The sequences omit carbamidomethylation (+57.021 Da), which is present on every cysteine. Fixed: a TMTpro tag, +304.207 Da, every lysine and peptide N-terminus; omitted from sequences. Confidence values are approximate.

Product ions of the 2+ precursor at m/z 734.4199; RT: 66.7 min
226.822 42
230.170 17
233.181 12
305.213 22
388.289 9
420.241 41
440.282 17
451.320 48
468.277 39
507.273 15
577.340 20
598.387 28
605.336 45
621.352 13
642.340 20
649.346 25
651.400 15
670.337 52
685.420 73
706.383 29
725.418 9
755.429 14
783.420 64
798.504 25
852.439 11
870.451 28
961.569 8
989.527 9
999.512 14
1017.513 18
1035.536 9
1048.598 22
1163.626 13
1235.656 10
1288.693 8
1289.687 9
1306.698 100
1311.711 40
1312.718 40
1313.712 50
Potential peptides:
1. DSYISFK (confidence 0.99)
Mods: only the fixed ones; Calculated monoisotopic mass: 1466.8266 Da; Mass error: -0.9 ppm; Explained intensity: 48%; Bonds covered: 6 of 6; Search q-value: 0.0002; Protein: SsrA-binding protein (smpB, Q6MQ46); Precursor neutral mass: 1466.825 Da
Fragment annotation: 305.213 -> whole tag | 420.241 -> b_1 | 451.320 -> y_1 | 507.273 -> b_2 | 598.387 -> y_2 | 642.340 -> a_3 | 670.337 -> b_3 | 685.420 -> y_3 | 725.418 -> parent-H2O^2+ | 755.429 -> a_4 | 783.420 -> b_4 | 798.504 -> y_4 | 852.439 -> b_5-H2O | 870.451 -> b_5 | 961.569 -> y_5 | 989.527 -> a_6 | 999.512 -> b_6-H2O | 1017.513 -> b_6 | 1048.598 -> y_6

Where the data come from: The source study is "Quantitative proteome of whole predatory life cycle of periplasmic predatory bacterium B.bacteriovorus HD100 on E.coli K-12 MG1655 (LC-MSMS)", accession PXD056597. organism=Bdellovibrio bacteriovorus HD100. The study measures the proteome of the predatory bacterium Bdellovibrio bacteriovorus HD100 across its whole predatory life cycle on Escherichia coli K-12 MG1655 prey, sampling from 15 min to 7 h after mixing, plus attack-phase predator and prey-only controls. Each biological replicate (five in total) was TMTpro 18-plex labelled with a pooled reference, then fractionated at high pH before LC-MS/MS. The sample: strain: HD100 and K-12 MG1655; material: cell pellet; genotype: wild type; medium: Ca/HEPES buffer. The proteins were cleaved with trypsin. The experiment used Orbitrap Fusion Lumos as its mass spectrometer.